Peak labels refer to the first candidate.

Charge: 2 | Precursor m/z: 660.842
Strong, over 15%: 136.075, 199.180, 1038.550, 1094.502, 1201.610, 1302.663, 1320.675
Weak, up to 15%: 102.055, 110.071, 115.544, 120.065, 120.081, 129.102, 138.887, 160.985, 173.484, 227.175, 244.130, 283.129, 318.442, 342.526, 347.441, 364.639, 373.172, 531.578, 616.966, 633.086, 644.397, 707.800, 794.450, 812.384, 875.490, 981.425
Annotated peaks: 120.065 y1+ +T; 283.129 y2+ +Y; 981.425 y7+; 1094.502 y8+ +I; 227.175 b2+ +II; 875.490 b7+; 1038.550 b8+ +Y; 1201.610 b9+ +Y; 102.055 y1-H2O+; 199.180 a2+; 1320.675 precursor+; 244.130 int DK; 373.172 int DKE; 136.075 immonium Y
Potential peptides:
* IIIDKEYYYT, 99%
Modified residues: none
Elemental formula: C64H93N11O19
Matched intensity: 78%
Bond coverage: 5 of 9
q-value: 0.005
Protein: COP9 signalosome complex subunit 6 (COPS6, Q7L5N1)

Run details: This sample is of Homo sapiens origin. Conditions of this sample: run type: fraction series; strain: SK-N-MC expressing HLA-A*02:01; material: cells; health: Ewing sarcoma; treatment: untreated; extract: HLA class I peptides (bb7.2 immunoprecipitation); fraction: 9. Was there a digestion step? No, the peptides were measured without protease treatment. Tandem mass spectra were obtained on Orbitrap Fusion.